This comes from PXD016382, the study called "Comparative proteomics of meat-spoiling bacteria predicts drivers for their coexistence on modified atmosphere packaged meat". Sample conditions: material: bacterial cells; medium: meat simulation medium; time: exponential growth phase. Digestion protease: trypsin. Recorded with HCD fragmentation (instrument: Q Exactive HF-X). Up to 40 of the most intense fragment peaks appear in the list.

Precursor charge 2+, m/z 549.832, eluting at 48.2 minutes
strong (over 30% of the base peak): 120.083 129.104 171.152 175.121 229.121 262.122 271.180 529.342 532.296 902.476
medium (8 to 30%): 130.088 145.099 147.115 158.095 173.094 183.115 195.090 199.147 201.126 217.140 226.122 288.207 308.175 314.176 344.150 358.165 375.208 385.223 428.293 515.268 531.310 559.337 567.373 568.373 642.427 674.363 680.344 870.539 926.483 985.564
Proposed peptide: LDEVIPLATK
How sure: 0.99
Not ruled out: none in contention
Mods: none; Explained intensity: 23%; Bond coverage: 6 of 9; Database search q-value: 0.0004; Organism: Carnobacterium maltaromaticum; Observed mass: 1097.649 Da
Explained peaks: 147.115 = y1; 529.342 = y5; 642.427 = y6; 870.539 = y8; 985.564 = y9; 229.121 = b2; 358.165 = b3; 129.104 = y1-18; 130.088 = y1-17; 201.126 = a2
Another precursor seems to contribute: VVDIDMPIAK/2 at m/z 550.81, with 199.147 = b2; 314.176 = b3; 428.293 = y4; 559.337 = y5; 674.363 = y6; 902.476 = y8